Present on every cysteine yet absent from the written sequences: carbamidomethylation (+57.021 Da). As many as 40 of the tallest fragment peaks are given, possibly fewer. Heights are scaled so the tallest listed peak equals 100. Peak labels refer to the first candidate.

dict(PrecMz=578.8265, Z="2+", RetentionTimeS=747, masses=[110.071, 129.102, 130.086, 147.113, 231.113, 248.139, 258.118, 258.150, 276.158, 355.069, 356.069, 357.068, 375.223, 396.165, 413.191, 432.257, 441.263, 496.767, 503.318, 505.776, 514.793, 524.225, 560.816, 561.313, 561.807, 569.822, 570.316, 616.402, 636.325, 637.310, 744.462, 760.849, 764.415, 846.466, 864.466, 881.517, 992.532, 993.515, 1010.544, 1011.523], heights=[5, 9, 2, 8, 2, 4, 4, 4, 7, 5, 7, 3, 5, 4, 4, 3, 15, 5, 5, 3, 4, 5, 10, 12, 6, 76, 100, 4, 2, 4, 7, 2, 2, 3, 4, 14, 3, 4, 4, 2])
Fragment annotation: 147.11 is y1 +K | 276.16 is y2 +E | 375.22 is y3 +V | 503.32 is y4 +K | 616.40 is y5 +I | 744.46 is y6 +Q | 881.52 is y7 +H | 441.26 is y7^2+ | 514.79 is y8^2+ +F | 413.19 is b3 +QFH | 1010.54 is b8 | 505.78 is b8^2+ | 129.10 is y1-18 | 130.09 is y1-17 | 432.26 is y7-18^2+ | 396.17 is b3-17 | 524.23 is b4-17 | 636.33 is b5-18 | 637.31 is b5-17 | 764.42 is b6-18 | 864.47 is b7-17 | 992.53 is b8-18 | 993.52 is b8-17 | 496.77 is b8-18^2+ | 248.14 is a2 | 569.82 is precursor-18^2+ | 570.32 is precursor-17^2+ | 110.07 is immonium H
Sequences that fit: {"QFHQIKVEK": "secure, 99%"}
Modified residues: none; Elemental formula: C53H85N15O14; Calculated monoisotopic mass: 1155.6400 Da; Matched intensity: 84%; Backbone bonds with an ion: 8 of 8; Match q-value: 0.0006; Organism: Homo sapiens

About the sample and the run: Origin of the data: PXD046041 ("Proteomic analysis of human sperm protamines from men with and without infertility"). Species: Homo sapiens. Recorded for this sample: material: sperm; extract: acid-extracted protamines, gel bands of protamine 1 and 2. Digestion: trypsin. The mass spectrometer used for acquisition was Orbitrap Fusion Lumos.